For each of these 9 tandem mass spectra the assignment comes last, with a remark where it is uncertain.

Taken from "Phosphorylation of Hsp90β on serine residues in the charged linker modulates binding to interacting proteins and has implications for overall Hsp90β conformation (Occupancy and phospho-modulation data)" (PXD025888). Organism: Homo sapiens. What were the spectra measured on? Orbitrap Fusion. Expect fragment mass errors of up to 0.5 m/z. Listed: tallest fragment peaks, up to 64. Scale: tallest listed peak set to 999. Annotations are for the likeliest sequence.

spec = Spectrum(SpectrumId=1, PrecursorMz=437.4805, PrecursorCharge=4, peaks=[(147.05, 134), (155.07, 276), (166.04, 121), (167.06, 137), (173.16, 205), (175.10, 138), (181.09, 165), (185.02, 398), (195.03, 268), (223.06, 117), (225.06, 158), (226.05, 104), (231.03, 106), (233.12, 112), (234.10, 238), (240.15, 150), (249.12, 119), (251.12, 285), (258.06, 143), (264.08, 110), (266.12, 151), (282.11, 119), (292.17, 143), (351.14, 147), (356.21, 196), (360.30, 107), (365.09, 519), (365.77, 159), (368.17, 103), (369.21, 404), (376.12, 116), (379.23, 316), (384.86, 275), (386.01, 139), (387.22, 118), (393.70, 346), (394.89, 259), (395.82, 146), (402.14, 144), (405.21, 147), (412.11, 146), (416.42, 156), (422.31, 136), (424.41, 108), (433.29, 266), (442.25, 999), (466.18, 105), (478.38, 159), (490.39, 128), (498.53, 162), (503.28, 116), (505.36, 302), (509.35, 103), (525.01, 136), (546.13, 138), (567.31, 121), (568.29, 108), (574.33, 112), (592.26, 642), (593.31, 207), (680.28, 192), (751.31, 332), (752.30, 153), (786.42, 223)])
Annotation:
* 185.02 = y(1) +R(+10.01)
* 369.21 = y(3) +PS
* 505.36 = y(4) +K(+8.01)
* 592.26 = y(5) +S
* 365.09 = y(6)^2 +H
* 786.42 = y(7) +G
* 393.70 = y(7)^2
* 442.25 = y(8)^2 +P
* 251.12 = b(2) +IH
* 379.23 = b(3) +Q
* 680.28 = b(6) +EGD
* 751.31 = b(7) +A
* 376.12 = b(7)^2
* 167.06 = y(1)-H2O
* 574.33 = y(5)-H2O
* 233.12 = b(2)-H2O
* 351.14 = y(3)-H2O or a(3)
* 593.31 = y(5)+i
* 752.30 = b(7)+i
Candidate: IHQEGDALPGHSK(+8.01)PSR(+10.01) (prob. 99%)

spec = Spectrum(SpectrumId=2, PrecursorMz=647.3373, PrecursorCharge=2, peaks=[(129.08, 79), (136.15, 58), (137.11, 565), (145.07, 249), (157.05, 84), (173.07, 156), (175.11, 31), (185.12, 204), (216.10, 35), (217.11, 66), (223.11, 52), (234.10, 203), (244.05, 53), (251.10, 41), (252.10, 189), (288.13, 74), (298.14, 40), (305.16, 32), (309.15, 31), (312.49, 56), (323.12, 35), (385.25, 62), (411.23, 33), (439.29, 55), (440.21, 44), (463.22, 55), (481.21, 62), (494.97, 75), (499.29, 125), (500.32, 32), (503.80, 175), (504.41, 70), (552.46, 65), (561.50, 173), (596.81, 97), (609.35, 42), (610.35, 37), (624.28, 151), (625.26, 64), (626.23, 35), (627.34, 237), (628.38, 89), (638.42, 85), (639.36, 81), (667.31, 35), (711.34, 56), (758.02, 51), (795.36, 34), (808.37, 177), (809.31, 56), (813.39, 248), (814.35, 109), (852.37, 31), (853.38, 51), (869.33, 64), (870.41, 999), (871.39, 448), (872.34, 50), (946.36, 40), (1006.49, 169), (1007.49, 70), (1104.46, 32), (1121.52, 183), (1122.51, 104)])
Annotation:
* 185.12 = y(1) +R(+10.01)
* 298.14 = y(2) +I
* 385.25 = y(3) +S
* 499.29 = y(4) +N
* 627.34 = y(5) +Q
* 813.39 = y(6) +W
* 870.41 = y(7) +G
* 1006.49 = y(8) +K(+8.01)
* 503.80 = y(8)^2
* 1121.52 = y(9) +D
* 561.50 = y(9)^2
* 596.81 = y(10)^2 +A
* 173.07 = b(2) +TA
* 288.13 = b(3) +D
* 667.31 = b(6) +K(+8.01)GW
* 609.35 = y(5)-H2O
* 852.37 = y(7)-H2O
* 853.38 = y(7)-NH3
* 1104.46 = y(9)-NH3
* 463.22 = b(5)-H2O
* 145.07 = a(2)
* 638.42 = precursor-H2O^2
* 500.32 = y(4)+i
* 628.38 = y(5)+i
* 814.35 = y(6)+i
* 871.39 = y(7)+i
* 1007.49 = y(8)+i
* 1122.51 = y(9)+i
Candidate: TADK(+8.01)GWQNSIR(+10.01) (prob. 99%)

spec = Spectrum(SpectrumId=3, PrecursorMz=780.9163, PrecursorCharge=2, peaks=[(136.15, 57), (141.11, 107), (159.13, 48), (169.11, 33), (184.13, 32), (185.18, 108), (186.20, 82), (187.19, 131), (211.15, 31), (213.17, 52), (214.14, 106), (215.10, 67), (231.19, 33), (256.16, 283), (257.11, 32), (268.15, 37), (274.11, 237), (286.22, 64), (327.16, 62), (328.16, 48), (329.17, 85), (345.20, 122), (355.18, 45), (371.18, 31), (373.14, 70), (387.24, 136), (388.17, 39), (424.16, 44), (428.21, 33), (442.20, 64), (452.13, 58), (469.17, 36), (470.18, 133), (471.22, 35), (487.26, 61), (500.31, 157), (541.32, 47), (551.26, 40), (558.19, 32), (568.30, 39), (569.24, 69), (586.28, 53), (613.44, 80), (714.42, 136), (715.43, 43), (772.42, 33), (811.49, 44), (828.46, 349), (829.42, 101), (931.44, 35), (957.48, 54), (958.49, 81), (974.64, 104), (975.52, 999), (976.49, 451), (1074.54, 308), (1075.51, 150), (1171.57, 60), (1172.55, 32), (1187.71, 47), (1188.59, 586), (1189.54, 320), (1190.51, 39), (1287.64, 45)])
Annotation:
* 185.18 = y(1) +R(+10.01)
* 286.22 = y(2) +T
* 387.24 = y(3) +T
* 500.31 = y(4) +L
* 613.44 = y(5) +I
* 714.42 = y(6) +T
* 828.46 = y(7) +N
* 975.52 = y(8) +F
* 1074.54 = y(9) +V
* 1188.59 = y(10) +N
* 1287.64 = y(11) +V
* 159.13 = b(2) +GT
* 274.11 = b(3) +D
* 373.14 = b(4) +V
* 487.26 = b(5) +N
* 586.28 = b(6) +V
* 268.15 = y(2)-H2O
* 811.49 = y(7)-NH3
* 957.48 = y(8)-H2O
* 958.49 = y(8)-NH3
* 1171.57 = y(10)-NH3
* 141.11 = b(2)-H2O
* 256.16 = b(3)-H2O
* 355.18 = b(4)-H2O
* 469.17 = b(5)-H2O
* 470.18 = b(5)-NH3
* 568.30 = b(6)-H2O
* 569.24 = b(6)-NH3
* 931.44 = b(9)-NH3
* 345.20 = a(4)
* 558.19 = a(6)
* 388.17 = y(3)+i
* 471.22 = b(5)-NH3+i
* 829.42 = y(7)+i
* 976.49 = y(8)+i
* 1075.51 = y(9)+i
* 1172.55 = y(10)-NH3+i
* 1189.54 = y(10)+i
Candidate: GTDVNVFNTILTTR(+10.01) (prob. 99%)

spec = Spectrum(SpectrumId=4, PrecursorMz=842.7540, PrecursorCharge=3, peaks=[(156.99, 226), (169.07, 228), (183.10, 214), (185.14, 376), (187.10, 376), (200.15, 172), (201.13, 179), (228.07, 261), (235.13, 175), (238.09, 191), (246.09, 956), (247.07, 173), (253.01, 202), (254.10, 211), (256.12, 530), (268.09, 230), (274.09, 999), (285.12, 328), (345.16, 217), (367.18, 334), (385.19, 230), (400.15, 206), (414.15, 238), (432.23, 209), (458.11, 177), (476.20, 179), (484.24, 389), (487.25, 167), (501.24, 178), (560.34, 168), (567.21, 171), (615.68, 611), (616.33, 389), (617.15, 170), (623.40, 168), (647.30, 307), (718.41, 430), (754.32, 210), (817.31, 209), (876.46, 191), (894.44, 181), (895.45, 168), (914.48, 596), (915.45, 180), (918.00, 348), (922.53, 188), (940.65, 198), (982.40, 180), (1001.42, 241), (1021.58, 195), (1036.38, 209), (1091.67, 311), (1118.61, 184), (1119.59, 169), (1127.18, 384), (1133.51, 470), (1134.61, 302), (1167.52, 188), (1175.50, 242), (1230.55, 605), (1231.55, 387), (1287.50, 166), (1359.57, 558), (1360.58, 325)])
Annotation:
* 256.12 = y(2) +TK(+8.01)
* 385.19 = y(3) +E
* 484.24 = y(4) +V
* 647.30 = y(5) +Y
* 718.41 = y(6) +A
* 817.31 = y(7) +V
* 914.48 = y(8) +P
* 1001.42 = y(9) +S
* 501.24 = y(9)^2
* 1175.50 = y(11) +SS
* 1359.57 = y(13) +PS
* 918.00 = y(17)^2
* 1091.67 = y(20)^2 +SLF
* 1127.18 = y(21)^2 +A
* 274.09 = b(2) +SW
* 345.16 = b(3) +A
* 432.23 = b(4) +S
* 1167.52 = b(10)
* 940.65 = b(18)^2
* 238.09 = y(2)-H2O
* 367.18 = y(3)-H2O
* 982.40 = y(18)-H2O^2
* 414.15 = b(4)-H2O
* 754.32 = b(14)-H2O^2
* 246.09 = a(2)
* 915.45 = y(8)+i
* 1360.58 = y(13)+i
Candidate: SWASLFHDSK(+8.01)PSSSSPVAYVETK(+8.01) (prob. 99%)

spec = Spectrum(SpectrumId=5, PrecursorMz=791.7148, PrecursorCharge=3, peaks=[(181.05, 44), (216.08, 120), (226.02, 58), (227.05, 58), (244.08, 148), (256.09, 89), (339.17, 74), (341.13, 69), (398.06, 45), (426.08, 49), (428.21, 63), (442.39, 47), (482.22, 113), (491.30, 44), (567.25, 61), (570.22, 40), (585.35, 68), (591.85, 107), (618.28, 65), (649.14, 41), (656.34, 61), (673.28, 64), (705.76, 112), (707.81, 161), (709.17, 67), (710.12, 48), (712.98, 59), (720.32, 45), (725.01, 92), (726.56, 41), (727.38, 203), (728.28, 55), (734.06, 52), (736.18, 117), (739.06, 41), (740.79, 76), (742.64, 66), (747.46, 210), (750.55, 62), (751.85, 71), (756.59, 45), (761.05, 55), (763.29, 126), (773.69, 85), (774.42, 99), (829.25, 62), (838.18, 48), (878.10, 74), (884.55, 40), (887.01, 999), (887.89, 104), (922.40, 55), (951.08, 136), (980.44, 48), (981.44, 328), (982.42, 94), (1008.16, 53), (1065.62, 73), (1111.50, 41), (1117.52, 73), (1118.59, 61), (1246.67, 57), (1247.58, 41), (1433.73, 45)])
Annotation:
* 256.09 = y(2) +AR(+10.01)
* 482.22 = y(4) +PE
* 618.28 = y(5) +K(+8.01)
* 747.46 = y(6) +E
* 884.55 = y(7) +H
* 981.44 = y(8) +P
* 491.30 = y(8)^2
* 1117.52 = y(9) +K(+8.01)
* 1246.67 = y(10) +E
* 673.28 = y(11)^2 +V
* 773.69 = y(13)^2 +NS
* 887.01 = y(15)^2 +PE
* 591.85 = y(15)^3
* 922.40 = y(16)^2 +A
* 951.08 = y(17)^2 +G
* 1008.16 = y(18)^2 +N
* 1065.62 = y(19)^2 +D
* 244.08 = b(2) +NE
* 707.81 = y(12)-H2O^2
* 226.02 = b(2)-H2O
* 341.13 = b(3)-H2O
* 736.18 = b(14)-H2O^2
* 216.08 = a(2)
* 982.42 = y(8)+i
* 1118.59 = y(9)+i
* 1247.58 = y(10)+i
Candidate: NEDNGAPENSVEK(+8.01)PHEK(+8.01)PEAR(+10.01) (prob. 99%)

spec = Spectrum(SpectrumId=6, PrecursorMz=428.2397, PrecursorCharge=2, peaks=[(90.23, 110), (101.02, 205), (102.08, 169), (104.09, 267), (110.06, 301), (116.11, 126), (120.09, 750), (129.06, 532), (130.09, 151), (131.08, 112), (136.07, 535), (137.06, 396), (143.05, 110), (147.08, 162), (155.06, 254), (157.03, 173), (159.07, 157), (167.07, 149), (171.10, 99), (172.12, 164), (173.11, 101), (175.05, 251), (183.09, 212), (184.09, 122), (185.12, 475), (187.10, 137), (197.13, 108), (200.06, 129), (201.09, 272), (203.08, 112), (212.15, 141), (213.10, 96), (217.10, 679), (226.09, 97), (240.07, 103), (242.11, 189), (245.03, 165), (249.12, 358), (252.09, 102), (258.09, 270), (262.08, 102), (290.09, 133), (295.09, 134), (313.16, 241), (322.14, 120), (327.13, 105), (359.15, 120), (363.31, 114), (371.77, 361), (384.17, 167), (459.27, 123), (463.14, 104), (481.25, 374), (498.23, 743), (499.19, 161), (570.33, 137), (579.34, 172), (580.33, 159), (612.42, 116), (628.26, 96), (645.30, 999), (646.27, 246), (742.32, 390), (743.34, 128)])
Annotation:
* 185.12 = y(1) +R(+10.01)
* 313.16 = y(2) +Q
* 384.17 = y(3) +A
* 498.23 = y(4) +N
* 645.30 = y(5) +F
* 742.32 = y(6) +P
* 371.77 = y(6)^2
* 167.07 = y(1)-H2O
* 628.26 = y(5)-NH3
* 183.09 = a(2)
* 120.09 = imm. F
* 499.19 = y(4)+i
* 646.27 = y(5)+i
* 743.34 = y(6)+i
Candidate: LPFNAQR(+10.01) (prob. 99%)

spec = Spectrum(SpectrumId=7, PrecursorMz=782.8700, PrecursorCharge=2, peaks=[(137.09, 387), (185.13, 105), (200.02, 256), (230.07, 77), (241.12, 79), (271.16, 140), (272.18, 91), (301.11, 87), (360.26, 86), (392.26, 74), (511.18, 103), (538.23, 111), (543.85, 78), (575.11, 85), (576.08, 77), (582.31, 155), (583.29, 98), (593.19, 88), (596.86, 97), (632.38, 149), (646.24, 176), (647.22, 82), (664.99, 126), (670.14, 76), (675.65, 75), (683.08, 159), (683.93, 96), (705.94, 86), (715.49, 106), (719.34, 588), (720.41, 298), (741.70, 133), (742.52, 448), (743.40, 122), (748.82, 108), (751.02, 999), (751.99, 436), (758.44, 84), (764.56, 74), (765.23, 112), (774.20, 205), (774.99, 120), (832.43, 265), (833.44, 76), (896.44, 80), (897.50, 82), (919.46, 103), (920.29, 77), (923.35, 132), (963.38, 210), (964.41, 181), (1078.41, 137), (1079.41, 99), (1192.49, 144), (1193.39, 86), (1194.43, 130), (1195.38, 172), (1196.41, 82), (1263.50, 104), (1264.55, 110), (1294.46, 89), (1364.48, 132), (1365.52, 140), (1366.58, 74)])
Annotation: -
Candidate: no peptide assigned

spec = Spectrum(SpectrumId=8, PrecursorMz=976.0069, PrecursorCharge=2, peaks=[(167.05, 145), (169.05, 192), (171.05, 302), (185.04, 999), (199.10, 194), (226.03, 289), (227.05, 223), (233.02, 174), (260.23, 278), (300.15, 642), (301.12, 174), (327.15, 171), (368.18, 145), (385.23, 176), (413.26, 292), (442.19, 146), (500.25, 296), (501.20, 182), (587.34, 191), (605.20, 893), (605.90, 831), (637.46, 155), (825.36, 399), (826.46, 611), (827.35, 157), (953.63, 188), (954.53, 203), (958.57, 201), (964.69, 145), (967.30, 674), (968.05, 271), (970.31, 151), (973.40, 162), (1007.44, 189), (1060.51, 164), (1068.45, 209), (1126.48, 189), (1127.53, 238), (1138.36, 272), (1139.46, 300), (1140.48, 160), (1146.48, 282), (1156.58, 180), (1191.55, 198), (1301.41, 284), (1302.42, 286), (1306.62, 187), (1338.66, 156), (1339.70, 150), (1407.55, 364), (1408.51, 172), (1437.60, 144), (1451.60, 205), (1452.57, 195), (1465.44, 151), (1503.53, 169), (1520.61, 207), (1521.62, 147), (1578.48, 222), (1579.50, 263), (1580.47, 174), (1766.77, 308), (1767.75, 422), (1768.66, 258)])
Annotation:
* 185.04 = y(1) +R(+10.01)
* 500.25 = y(4) +LSD
* 825.36 = y(7) +PVE
* 605.20 = y(10)^2 +MSR(+10.01)
* 171.05 = b(2) +GI
* 413.26 = b(4) +EI
* 1126.48 = b(10)
* 1451.60 = b(13) +PVE
* 1766.77 = b(16) +LSD
* 167.05 = y(1)-H2O
* 973.40 = y(8)-H2O
* 1060.51 = y(9)-H2O
* 1191.55 = y(10)-H2O
* 1306.62 = y(11)-H2O
* 385.23 = a(4)
* 300.15 = y(2) or b(3)
* 826.46 = y(14)^2 or b(15)^2
* 967.30 = precursor-H2O^2
* 1452.57 = b(13)+i
Candidate: GIEILTDMSR(+10.01)PVELSDR(+10.01) (prob. 99%)

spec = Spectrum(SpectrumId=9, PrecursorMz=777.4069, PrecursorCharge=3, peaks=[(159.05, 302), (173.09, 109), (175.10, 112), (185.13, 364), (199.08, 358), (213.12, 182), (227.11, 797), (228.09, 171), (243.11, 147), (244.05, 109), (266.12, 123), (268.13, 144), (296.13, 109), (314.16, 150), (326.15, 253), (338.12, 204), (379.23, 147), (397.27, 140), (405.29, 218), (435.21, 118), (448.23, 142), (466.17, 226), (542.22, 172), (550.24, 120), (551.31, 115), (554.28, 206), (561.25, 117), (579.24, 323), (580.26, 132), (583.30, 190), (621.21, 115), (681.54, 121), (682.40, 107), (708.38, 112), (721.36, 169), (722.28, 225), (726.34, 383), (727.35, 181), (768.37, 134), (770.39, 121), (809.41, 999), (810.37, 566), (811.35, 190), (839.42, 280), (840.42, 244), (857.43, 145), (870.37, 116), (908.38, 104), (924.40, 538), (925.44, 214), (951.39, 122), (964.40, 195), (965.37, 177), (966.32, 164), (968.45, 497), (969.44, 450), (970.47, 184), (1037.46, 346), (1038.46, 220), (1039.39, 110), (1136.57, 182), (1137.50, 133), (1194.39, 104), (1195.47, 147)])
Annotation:
* 268.13 = y(2) +LK(+8.01)
* 397.27 = y(3) +E
* 199.08 = y(3)^2
* 583.30 = y(5) +SV
* 809.41 = y(7) +PE
* 405.29 = y(7)^2
* 924.40 = y(8) +D
* 1037.46 = y(9) +L
* 1136.57 = y(10) +V
* 338.12 = b(3) +EAH
* 466.17 = b(4) +Q
* 579.24 = b(5) +L
* 726.34 = b(6) +F
* 839.42 = b(7) +L
* 968.45 = b(8) +E
* 379.23 = y(3)-H2O
* 448.23 = b(4)-H2O
* 561.25 = b(5)-H2O
* 708.38 = b(6)-H2O
* 951.39 = b(8)-NH3
* 173.09 = a(2)
* 580.26 = b(5)+i
* 727.35 = b(6)+i
* 810.37 = y(7)+i
* 925.44 = y(8)+i
* 1038.46 = y(9)+i
* 1137.50 = y(10)+i
Candidate: EAHQLFLEPEVLDPESVELK(+8.01) (prob. 99%)